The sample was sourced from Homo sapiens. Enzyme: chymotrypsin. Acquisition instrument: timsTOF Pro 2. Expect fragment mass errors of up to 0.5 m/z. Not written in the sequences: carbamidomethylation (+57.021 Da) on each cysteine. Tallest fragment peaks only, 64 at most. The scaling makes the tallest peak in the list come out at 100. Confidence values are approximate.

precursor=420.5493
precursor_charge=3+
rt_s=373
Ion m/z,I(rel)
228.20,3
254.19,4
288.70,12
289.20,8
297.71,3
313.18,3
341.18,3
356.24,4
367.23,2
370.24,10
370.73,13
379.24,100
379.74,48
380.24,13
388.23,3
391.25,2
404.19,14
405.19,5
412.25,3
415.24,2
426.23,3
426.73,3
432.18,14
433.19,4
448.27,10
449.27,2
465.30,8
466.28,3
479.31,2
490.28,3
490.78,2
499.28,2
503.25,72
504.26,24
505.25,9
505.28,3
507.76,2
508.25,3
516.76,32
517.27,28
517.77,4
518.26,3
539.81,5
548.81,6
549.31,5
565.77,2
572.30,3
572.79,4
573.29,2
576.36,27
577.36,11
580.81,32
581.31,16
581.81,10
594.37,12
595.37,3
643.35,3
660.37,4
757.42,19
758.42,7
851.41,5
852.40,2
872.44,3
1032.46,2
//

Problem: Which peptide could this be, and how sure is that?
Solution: VKCDPRHGKY (99%)

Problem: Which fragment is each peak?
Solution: b4 = 503.25 | y9^2 = 580.81 | y8^2 = 516.76 | y6 = 757.42 | y6 iso1 = 758.42 | b9^2 = 539.81 | y5 = 660.37 | b3 = 388.23 | y7 = 872.44 | b2 = 228.20 | y3 = 367.23 | y8 = 1032.46